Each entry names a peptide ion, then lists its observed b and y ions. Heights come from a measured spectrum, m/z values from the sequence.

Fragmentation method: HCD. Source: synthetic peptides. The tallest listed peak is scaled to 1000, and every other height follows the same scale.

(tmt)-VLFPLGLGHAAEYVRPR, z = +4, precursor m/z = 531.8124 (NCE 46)
#1 175.119/130 [y1]
#2 272.172/150 [y2]
#3 329.239/550 [b1]
#4 345.706/40 [y5²⁺]
#5 366.865/30 [y9³⁺]
#6 428.273/20 [y3]
#7 442.323/1000 [b2]
#8 445.746/50 [y7²⁺]
#9 481.264/160 [y8²⁺]
#10 527.341/20 [y4]
#11 549.794/60 [y9²⁺]
#12 578.305/100 [y10²⁺]
#13 589.391/950 [b3]
#14 634.847/20 [y11²⁺]
#15 663.357/100 [y12²⁺]
#16 686.444/20 [b4]
#17 690.405/60 [y5]
#18 719.899/30 [y13²⁺]
#19 799.528/20 [b5]
#20 819.447/40 [y6]
#21 856.549/40 [b6]
#22 890.484/70 [y7]
#23 961.521/80 [y8]

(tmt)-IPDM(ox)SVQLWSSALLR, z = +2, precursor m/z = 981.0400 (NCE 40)
#1 175.119/460 [y1]
#2 288.203/50 [y2]
#3 343.254/1000 [b1]
#4 401.287/70 [y3]
#5 472.324/80 [y4]
#6 555.334/270 [b3]
#7 559.356/110 [y5]
#8 630.359/20 [y11²⁺]
#9 646.388/110 [y6]
#10 789.401/50 [b5]
#11 832.468/160 [y7]
#12 888.470/40 [b6]
#13 945.552/120 [y8]
#14 1016.528/70 [b7]
#15 1073.610/120 [y9]
#16 1129.612/30 [b8]
#17 1172.679/160 [y10]
#18 1259.711/140 [y11]

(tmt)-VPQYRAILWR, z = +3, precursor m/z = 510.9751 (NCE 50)
#1 175.119/610 [y1]
#2 329.239/1000 [b1]
#3 361.198/120 [y2]
#4 407.756/10 [y6²⁺]
#5 426.291/40 [b2]
#6 437.261/230 [b5²⁺]
#7 472.779/50 [b6²⁺]
#8 474.282/120 [y3]
#9 529.321/20 [b7²⁺]
#10 554.350/180 [b3]
#11 587.366/80 [y4]
#12 601.843/20 [y9²⁺]
#13 658.404/160 [y5]
#14 717.413/50 [b4]
#15 814.505/100 [y6]
#16 873.514/20 [b5]

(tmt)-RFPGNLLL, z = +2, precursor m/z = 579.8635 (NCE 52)
#1 132.102/158 [y1]
#2 245.186/88 [y2]
#3 344.211/404 [b4²⁺]
#4 358.270/35 [y3]
#5 386.271/1000 [b1]
#6 401.232/825 [b5²⁺]
#7 457.774/35 [b6²⁺]
#8 533.340/158 [b2]
#9 630.393/70 [b3]
#10 687.414/298 [b4]
#11 773.456/509 [y7]
#12 801.457/983 [b5]

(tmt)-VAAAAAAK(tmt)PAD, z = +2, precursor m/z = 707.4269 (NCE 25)
#1 302.135/70 [y3]
#2 329.239/160 [b1]
#3 400.276/80 [b2]
#4 471.313/90 [b3]
#5 542.350/130 [b4]
#6 556.863/1000 [b8²⁺]
#7 613.387/100 [b5]
#8 640.908/190 [b10²⁺]
#9 659.393/80 [y4]
#10 684.424/70 [b6]
#11 730.430/100 [y5]
#12 755.461/40 [b7]
#13 801.467/100 [y6]
#14 872.504/90 [y7]
#15 1014.578/40 [y9]
#16 1085.615/140 [y10]
#17 1112.719/60 [b8]

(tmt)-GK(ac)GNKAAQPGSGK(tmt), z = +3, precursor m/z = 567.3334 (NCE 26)
#1 337.705/580 [y5²⁺]
#2 376.276/40 [y1]
#3 378.732/50 [b5²⁺]
#4 401.735/60 [y6²⁺]
#5 414.250/50 [b6²⁺]
#6 433.297/60 [y2]
#7 449.769/130 [b7²⁺]
#8 513.798/370 [b8²⁺]
#9 520.329/70 [y3]
#10 562.325/70 [b9²⁺]
#11 577.351/100 [y4]
#12 590.835/30 [b10²⁺]
#13 634.351/30 [b11²⁺]
#14 674.403/1000 [y5]
#15 756.457/30 [b5]
#16 802.462/70 [y6]
#17 827.494/40 [b6]
#18 873.499/60 [y7]
#19 898.531/80 [b7]
#20 1026.589/190 [b8]

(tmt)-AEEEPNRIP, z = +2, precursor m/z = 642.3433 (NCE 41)
#1 116.071/250 [y1]
#2 229.155/160 [y2]
#3 301.207/160 [b1]
#4 430.250/270 [b2]
#5 528.270/290 [b7²⁺]
#6 559.292/370 [b3]
#7 596.352/440 [y5]
#8 688.335/1000 [b4]
#9 725.394/160 [y6]
#10 854.437/160 [y7]
#11 899.431/230 [b6]

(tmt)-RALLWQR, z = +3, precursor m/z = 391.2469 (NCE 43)
#1 175.119/1000 [y1]
#2 193.639/550 [b1²⁺]
#3 229.158/200 [b2²⁺]
#4 285.700/220 [b3²⁺]
#5 303.178/410 [y2]
#6 342.242/140 [b4²⁺]
#7 386.271/90 [b1]
#8 435.282/50 [b5²⁺]
#9 457.308/60 [b2]
#10 489.257/620 [y3]
#11 499.311/20 [b6²⁺]
#12 570.393/120 [b3]
#13 602.341/240 [y4]
#14 683.477/80 [b4]
#15 715.425/70 [y5]
#16 786.462/90 [y6]

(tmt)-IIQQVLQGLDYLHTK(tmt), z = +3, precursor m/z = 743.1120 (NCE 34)
#1 307.695/470 [y3²⁺]
#2 343.254/170 [b1]
#3 364.237/110 [y4²⁺]
#4 376.276/350 [y1]
#5 445.768/180 [y5²⁺]
#6 456.338/170 [b2]
#7 477.323/780 [y2]
#8 503.282/110 [y6²⁺]
#9 559.824/60 [y7²⁺]
#10 584.397/240 [b3]
#11 588.335/90 [y8²⁺]
#12 614.382/1000 [y3]
#13 652.364/30 [y9²⁺]
#14 708.906/90 [y10²⁺]
#15 712.456/530 [b4]
#16 727.466/290 [y4]
#17 811.524/750 [b5]
#18 876.006/80 [b13²⁺]
#19 890.530/180 [y5]
#20 924.608/460 [b6]
#21 926.530/60 [b14²⁺]
#22 943.041/30 [y14²⁺]
#23 1005.557/240 [y6]
#24 1052.667/170 [b7]
#25 1109.688/130 [b8]
#26 1118.641/40 [y7]
#27 1175.662/190 [y8]
#28 1222.772/60 [b9]
#29 1303.721/70 [y9]
#30 1337.799/230 [b10]
#31 1416.805/80 [y10]
#32 1500.862/50 [b11]
#33 1613.946/60 [b12]

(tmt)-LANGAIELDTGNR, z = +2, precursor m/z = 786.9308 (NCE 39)
#1 175.119/200 [y1]
#2 289.162/20 [y2]
#3 343.254/360 [b1]
#4 346.183/60 [y3]
#5 414.291/180 [b2]
#6 447.231/1000 [y4]
#7 528.334/100 [b3]
#8 562.258/40 [y5]
#9 585.356/110 [b4]
#10 656.393/240 [b5]
#11 675.342/80 [y6]
#12 769.477/110 [b6]
#13 804.385/30 [y7]
#14 898.520/110 [b7]
#15 917.469/20 [y8]
#16 988.506/20 [y9]
#17 1011.604/20 [b8]
#18 1045.527/40 [y10]
#19 1126.631/80 [b9]
#20 1159.570/40 [y11]
#21 1230.607/80 [y12]
#22 1398.743/20 [b12]